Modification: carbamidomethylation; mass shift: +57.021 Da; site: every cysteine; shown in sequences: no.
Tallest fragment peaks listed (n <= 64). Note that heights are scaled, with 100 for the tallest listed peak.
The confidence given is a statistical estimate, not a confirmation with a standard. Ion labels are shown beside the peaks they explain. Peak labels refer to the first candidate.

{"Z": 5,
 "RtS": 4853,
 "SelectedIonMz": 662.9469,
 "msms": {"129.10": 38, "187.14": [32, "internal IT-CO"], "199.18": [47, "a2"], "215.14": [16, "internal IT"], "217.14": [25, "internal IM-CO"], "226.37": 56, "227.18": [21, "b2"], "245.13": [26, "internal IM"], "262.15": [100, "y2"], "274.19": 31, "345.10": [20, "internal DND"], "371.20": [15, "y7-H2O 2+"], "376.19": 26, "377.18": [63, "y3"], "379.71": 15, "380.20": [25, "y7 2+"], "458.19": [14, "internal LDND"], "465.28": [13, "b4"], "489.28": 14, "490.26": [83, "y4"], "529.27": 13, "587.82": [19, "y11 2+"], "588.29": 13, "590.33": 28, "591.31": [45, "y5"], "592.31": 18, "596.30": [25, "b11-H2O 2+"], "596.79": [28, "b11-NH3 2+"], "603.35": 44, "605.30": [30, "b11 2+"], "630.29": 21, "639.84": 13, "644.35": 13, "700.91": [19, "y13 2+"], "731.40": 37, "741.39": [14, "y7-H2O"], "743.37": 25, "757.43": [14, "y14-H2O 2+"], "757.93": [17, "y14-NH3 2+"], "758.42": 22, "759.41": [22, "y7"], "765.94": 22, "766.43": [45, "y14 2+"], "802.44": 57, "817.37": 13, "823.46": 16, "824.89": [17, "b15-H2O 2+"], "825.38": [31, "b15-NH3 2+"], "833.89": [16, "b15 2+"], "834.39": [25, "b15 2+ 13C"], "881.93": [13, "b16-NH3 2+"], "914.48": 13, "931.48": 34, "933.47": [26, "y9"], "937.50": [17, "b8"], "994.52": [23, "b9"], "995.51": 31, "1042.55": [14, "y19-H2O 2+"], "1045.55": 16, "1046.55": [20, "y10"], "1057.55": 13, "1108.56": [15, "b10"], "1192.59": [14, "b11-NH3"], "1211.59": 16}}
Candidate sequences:
- IITHPNFNGNTLDNDIMLIKLSSPATLN[Deamidated]SR (95%)
Elemental formula: C144H236N40O47S
Monoisotopic mass: 3309.7027 Da
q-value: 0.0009
Species: Sus scrofa
Measured neutral mass: 3309.698 Da
Order not fixed by the main ion series: T3-H4, P5-N8, L12-D15, P24-A25, S29-R30

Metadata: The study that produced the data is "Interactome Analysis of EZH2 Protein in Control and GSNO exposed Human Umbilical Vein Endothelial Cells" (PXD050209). The sample comes from Homo sapiens. Digestion: trypsin. Peptides were fragmented with HCD and the spectra were recorded on Orbitrap Exploris 240.